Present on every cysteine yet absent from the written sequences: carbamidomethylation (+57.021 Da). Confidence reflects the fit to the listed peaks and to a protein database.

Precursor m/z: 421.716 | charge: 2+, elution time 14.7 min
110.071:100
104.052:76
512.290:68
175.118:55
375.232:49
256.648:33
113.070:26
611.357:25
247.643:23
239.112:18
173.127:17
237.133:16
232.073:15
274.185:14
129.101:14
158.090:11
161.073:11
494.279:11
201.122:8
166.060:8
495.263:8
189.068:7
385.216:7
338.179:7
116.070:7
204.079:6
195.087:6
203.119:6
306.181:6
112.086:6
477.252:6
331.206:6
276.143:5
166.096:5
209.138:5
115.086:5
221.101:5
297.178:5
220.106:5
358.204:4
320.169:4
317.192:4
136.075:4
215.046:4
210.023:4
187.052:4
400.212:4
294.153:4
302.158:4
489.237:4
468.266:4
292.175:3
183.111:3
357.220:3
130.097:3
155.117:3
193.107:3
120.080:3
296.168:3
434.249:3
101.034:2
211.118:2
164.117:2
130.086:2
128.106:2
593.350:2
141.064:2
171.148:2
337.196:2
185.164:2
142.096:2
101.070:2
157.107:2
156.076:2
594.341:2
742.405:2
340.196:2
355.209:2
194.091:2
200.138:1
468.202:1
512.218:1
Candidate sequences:
* [Carbamyl]-GMVHTVR [0.85]
* none of these [0.15]
Molecular formula: C34H59N13O10S | Theoretical neutral mass: 841.4229 Da | Bonds covered: 6 of 6 | Protein's organism: Streptomyces coelicolor | Measured neutral mass: 841.417 Da
Explained peaks: y1 175.118 | y2 274.185 | y3 375.232 | y4 512.290 | y4++ 256.648 | y5 611.357 | y5++ 306.181 | b1 101.034 | b2 232.073 | b4 468.202 | y1-H2O 157.107 | y1-NH3 158.090 | y3-H2O 357.220 | y3-NH3 358.204 | y4-H2O 494.279 | y4-NH3 495.263 | y4-H2O++ 247.643 | y5-H2O 593.350 | y5-H2O++ 297.178 | a2 204.079 | internal TV-CO 173.127 | internal TV-H2O 183.111 | internal TV 201.122 | internal VH-CO 209.138 | internal HT-CO 211.118 | internal HT-H2O 221.101 | internal VH 237.133 | internal HT 239.112 | internal VHT-H2O 320.169 | internal VHT 338.179 | imm(M) 104.052 | imm(H) 110.071 | imm(R-NH3) 112.086

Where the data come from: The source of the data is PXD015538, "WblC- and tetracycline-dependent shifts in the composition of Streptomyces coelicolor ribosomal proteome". Organism(s): Streptomyces coelicolor A3(2). Sample conditions: strain: A3(2); material: 70S ribosome fraction; genotype: wild type; treatment: untreated. The proteins were cleaved with trypsin. The measurements used Q Exactive as the mass spectrometer and HCD for fragmentation.